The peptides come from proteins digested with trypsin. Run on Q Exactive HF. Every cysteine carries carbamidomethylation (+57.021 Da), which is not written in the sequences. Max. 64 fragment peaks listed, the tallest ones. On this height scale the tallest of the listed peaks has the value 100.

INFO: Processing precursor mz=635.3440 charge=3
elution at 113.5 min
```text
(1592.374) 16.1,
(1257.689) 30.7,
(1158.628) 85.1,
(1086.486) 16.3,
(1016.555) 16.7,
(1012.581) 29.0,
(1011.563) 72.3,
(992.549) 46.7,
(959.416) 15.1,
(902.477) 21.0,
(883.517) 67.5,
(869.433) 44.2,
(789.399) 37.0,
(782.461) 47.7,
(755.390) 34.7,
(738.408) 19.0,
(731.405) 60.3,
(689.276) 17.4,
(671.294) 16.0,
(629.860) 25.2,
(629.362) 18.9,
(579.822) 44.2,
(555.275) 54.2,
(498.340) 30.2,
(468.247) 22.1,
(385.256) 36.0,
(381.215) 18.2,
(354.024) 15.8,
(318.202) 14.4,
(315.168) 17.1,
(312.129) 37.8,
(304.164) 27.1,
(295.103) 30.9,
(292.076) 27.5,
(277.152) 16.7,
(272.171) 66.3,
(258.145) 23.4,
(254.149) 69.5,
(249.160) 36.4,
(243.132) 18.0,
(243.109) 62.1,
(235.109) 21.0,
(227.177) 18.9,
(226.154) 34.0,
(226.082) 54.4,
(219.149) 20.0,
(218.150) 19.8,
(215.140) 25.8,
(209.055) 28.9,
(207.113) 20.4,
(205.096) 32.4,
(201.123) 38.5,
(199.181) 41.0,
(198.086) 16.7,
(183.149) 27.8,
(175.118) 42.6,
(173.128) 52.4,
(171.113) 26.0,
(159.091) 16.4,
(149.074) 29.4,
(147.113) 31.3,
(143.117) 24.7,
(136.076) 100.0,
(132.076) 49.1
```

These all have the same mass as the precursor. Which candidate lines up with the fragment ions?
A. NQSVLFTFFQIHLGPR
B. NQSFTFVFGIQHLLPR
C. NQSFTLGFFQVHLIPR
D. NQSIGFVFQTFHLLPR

D - NQSIGFVFQTFHLLPR.

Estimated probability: 0.99
What each peak is:
| m/z | ion |
|---|---|
| 175.118 | y1 |
| 226.082 | b2-17 |
| 243.109 | b2 |
| 258.145 | int. SIG |
| 272.171 | y2 |
| 304.164 | int. GFV |
| 312.129 | b3-18 |
| 318.202 | y5(2+) |
| 385.256 | y3 |
| 498.340 | y4 |
| 579.822 | y9(2+) |
| 629.362 | y10(2+) |
| 629.860 | y10(2+) 13C |
| 731.405 | y12(2+) |
| 782.461 | y6 |
| 883.517 | y7 |
| 1011.563 | y8 |
| 1158.628 | y9 |
| 1257.689 | y10 |